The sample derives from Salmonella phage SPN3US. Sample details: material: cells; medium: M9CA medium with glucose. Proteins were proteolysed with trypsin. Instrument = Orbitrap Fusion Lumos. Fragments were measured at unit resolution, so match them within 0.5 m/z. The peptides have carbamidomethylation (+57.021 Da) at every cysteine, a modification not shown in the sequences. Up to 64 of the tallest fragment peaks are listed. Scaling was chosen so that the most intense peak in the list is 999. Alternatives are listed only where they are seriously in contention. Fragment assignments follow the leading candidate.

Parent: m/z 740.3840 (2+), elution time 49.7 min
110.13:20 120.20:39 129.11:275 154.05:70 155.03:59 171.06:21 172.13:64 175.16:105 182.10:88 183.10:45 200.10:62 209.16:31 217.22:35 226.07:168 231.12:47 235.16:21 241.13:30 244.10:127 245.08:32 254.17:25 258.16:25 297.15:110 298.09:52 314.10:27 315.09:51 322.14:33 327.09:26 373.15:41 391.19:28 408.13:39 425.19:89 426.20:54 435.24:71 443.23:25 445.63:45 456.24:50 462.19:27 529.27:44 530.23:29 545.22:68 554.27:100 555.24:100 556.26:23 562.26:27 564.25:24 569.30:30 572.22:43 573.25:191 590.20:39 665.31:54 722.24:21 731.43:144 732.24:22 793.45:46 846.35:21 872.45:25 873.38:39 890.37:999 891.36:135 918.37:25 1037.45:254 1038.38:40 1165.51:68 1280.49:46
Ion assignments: 175.16 y1 +R | 322.14 y2 +F | 435.24 y3 +L | 564.25 y4 +E | 665.31 y5 +T | 793.45 y6 +Q | 890.37 y7 +P | 1037.45 y8 +F | 1165.51 y9 +K | 200.10 b2 +QA | 315.09 b3 +D | 443.23 b4 +K | 590.20 b5 +F | 872.45 y7-H2O | 873.38 y7-NH3 | 182.10 b2-H2O | 297.15 b3-H2O | 425.19 b4-H2O | 572.22 b5-H2O | 573.25 b5-NH3 | 172.13 a2 | 562.26 a5 | 731.43 parent-H2O++ | 891.36 y7 isotope | 1038.38 y8 isotope
First choice: QADKFPQTELFR (99%)
PTMs: none | Molecular formula: C67H102N18O20 | Calculated mass: 1478.7518 Da | Explained intensity: 59% | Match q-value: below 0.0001 | Neutral mass: 1478.753 Da | Order taken from the database: Q1-A2